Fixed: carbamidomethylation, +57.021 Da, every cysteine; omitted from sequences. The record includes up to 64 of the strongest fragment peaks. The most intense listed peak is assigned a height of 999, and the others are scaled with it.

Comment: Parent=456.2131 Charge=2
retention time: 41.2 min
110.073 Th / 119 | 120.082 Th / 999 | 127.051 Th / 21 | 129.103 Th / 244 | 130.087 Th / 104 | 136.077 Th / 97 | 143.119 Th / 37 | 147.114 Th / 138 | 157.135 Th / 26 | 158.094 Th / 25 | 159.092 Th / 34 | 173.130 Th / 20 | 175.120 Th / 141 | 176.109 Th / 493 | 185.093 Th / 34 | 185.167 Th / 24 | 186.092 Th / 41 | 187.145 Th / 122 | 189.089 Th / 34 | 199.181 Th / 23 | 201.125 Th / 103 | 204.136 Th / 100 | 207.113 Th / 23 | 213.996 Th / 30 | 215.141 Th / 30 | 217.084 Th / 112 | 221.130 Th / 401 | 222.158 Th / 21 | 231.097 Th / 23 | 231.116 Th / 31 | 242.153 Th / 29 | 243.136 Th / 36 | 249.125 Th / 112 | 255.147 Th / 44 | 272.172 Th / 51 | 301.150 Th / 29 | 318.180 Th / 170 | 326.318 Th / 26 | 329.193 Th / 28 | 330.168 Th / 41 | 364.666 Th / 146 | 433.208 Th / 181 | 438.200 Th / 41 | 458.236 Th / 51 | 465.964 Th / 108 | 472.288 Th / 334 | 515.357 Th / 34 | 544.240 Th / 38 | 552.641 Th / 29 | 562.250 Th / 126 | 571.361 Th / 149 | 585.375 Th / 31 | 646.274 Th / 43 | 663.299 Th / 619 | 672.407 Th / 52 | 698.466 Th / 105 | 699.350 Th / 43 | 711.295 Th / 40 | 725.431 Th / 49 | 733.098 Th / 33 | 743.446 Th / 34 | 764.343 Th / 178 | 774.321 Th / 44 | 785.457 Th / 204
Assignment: FTTEDNGK
Estimated confidence: 0.99
Modifications: none
Molecular formula: C38H58N10O16
Theoretical neutral mass: 910.4032 Da
Precursor mass error: +9.2 ppm
Share of listed intensity explained: 51%
From protein: Translin-associated protein X (TSNAX, Q99598)
Residues: 154-161
Identified fragments:
- 120.082: imm(F)
- 129.103: y1-H2O
- 130.087: y1-NH3
- 147.114: y1
- 204.136: y2
- 221.130: a2
- 231.116: b2-H2O
- 249.125: b2
- 301.150: y3-NH3
- 318.180: y3
- 433.208: y4
- 544.240: y5-H2O
- 562.250: y5
- 646.274: y6-NH3
- 663.299: y6
- 764.343: y7

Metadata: The biological material was derived from Homo sapiens. The fragments were produced by HCD.